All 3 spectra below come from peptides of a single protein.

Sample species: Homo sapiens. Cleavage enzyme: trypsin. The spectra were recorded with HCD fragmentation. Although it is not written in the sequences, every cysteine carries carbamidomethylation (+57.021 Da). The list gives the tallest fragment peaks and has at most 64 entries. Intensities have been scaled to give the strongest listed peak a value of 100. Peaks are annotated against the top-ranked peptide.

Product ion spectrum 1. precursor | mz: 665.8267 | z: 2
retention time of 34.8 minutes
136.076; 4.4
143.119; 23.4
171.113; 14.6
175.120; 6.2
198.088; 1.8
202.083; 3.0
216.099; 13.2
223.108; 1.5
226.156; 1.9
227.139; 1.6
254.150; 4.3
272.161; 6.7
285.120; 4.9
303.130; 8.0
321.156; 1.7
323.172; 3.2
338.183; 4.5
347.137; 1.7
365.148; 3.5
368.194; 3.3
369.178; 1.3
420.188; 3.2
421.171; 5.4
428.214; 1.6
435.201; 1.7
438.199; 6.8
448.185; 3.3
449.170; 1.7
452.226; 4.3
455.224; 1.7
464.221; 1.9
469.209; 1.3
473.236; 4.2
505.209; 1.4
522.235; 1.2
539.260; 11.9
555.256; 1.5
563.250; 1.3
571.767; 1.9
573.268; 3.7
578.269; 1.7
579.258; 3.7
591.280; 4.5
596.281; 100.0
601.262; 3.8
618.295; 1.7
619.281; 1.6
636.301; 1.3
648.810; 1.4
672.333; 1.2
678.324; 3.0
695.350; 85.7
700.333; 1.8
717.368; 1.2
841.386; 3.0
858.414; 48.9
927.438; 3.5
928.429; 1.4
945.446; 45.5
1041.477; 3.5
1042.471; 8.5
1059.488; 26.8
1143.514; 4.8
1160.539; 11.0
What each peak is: 596.281 y5+; 695.350 y6+; 858.414 y7+; 945.446 y8+; 1059.488 y9+; 143.119 a2+; 171.113 b2+; 216.099 internal TN; 539.260 y4+; 1160.539 y10+; 1042.471 y9-NH3+; 303.130 internal TNS; 272.161 b3+; 175.120 y1+; 285.120 internal TNS-H2O; 1143.514 y10-NH3+; 338.183 y2+; 136.076 immonium Y; 452.226 y3+; 254.150 b3-H2O+; 473.236 b5+; 579.258 y5-NH3+; 927.438 y8-H2O+; 1041.477 y9-H2O+; 365.148 internal NSY; 368.194 b4-H2O+; 202.083 internal NS; 678.324 y6-NH3+; 841.386 y7-NH3+; 464.221 y8-H2O++; 571.767 y10-H2O++; 198.088 internal TN-H2O; 435.201 y3-NH3+; 578.269 y5-H2O+; 455.224 b5-H2O+; 347.137 internal NSY-H2O; 618.295 b6-H2O+; 321.156 y2-NH3+; 619.281 b6-NH3+; 369.178 b4-NH3+; 636.301 b6+; 522.235 y4-NH3+
Best match: GLTNSYVGSNYR
Match confidence: 0.99
Close rivals: none

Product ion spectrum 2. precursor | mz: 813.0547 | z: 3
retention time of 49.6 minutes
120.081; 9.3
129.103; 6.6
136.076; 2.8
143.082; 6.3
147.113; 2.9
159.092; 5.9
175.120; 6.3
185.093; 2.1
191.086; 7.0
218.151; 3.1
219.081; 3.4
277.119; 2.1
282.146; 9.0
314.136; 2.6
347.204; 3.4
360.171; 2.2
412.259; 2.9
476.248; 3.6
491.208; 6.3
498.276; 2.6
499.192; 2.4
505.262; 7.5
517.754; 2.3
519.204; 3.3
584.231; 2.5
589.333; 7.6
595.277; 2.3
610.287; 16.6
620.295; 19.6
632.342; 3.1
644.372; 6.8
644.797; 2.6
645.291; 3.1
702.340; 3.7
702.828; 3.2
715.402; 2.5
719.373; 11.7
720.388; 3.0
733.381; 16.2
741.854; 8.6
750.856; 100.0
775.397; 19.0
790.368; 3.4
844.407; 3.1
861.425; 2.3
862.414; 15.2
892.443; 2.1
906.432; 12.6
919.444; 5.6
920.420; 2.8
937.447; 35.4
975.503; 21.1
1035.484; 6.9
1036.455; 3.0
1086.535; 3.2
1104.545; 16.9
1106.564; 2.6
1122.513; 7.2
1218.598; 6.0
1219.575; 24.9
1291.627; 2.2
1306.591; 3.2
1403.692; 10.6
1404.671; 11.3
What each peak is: 750.856 y14++; 937.447 b8+; 1219.575 y11+; 775.397 y7+; 610.287 y11++; 906.432 y8+; 120.081 immonium F; 282.146 internal PPS; 741.854 y14-H2O++; 589.333 y5+; 1122.513 y10+; 191.086 a2+; 1035.484 y9+; 175.120 y1+; 1218.598 b11+; 919.444 b8-H2O+; 476.248 y4+; 219.081 b2+; 347.204 y3+; 1306.591 y12+; 645.291 y12-NH3++; 920.420 b8-NH3+; 314.136 internal PSE; 644.797 y12-H2O++; 595.277 internal PPSPSE; 517.754 b9++; 185.093 internal PS
Best match: SMSNKELFPPSPSEMGELEATR
Match confidence: 0.99
Close rivals: none

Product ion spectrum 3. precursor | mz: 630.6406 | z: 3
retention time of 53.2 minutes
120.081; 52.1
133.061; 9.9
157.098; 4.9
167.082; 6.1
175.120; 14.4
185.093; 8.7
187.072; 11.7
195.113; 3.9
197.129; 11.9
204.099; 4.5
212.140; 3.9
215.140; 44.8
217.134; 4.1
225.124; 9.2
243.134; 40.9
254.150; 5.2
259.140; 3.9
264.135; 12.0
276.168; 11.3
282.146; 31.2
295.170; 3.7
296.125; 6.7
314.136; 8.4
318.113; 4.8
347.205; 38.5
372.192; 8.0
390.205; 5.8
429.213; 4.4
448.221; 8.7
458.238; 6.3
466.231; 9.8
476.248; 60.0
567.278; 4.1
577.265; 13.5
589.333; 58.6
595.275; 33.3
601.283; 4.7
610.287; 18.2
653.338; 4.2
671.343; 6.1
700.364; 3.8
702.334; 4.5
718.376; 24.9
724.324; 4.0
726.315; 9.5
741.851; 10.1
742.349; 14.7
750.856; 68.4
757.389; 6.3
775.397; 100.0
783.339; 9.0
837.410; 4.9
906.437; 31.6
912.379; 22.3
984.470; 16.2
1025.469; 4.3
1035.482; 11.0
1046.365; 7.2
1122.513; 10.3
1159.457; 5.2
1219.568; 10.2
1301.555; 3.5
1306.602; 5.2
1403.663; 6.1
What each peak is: 775.397 y7+; 750.856 y14++; 476.248 y4+; 589.333 y5+; 120.081 immonium F; 215.140 a2+; 243.134 b2+; 347.205 y3+; 595.275 internal PPSPSE; 906.437 y8+; 282.146 internal PPS; 718.376 y6+; 610.287 y11++; 984.470 b9+; 742.349 y14-NH3++; 175.120 y1+; 264.135 internal PPS-H2O; 187.072 internal GE; 276.168 y2+; 1035.482 y9+; 1122.513 y10+; 1219.568 y11+; 741.851 y14-H2O++; 466.231 internal PPSPS; 225.124 b2-H2O+; 185.093 internal PS; 314.136 internal PSE; 372.192 b3-H2O+; 296.125 internal PSE-H2O; 757.389 y7-H2O+; 458.238 y4-H2O+; 1403.663 y13+; 671.343 b6+; 167.082 internal PS-H2O; 390.205 b3+; 1306.602 y12+; 157.098 internal PS-CO; 837.410 b8-H2O+; 318.113 internal EMG; 601.283 y11-H2O++; 702.334 y13++; 429.213 internal FPPS; 653.338 b6-H2O+; 259.140 y2-NH3+; 195.113 internal PP; 700.364 y6-H2O+; 295.170 y5++
Best match: ELFPPSPSEMGELEATR
Match confidence: 0.99
Close rivals: none

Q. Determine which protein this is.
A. Basic helix-loop-helix ARNT-like protein 2 (BMAL2, Q8WYA1).

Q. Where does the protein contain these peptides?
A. GLTNSYVGSNYR (162-173), SMSNKELFPPSPSEMGELEATR (555-576), ELFPPSPSEMGELEATR (560-576).

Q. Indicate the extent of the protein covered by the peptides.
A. The coverage comes to 34 of 636 residues, or 5%.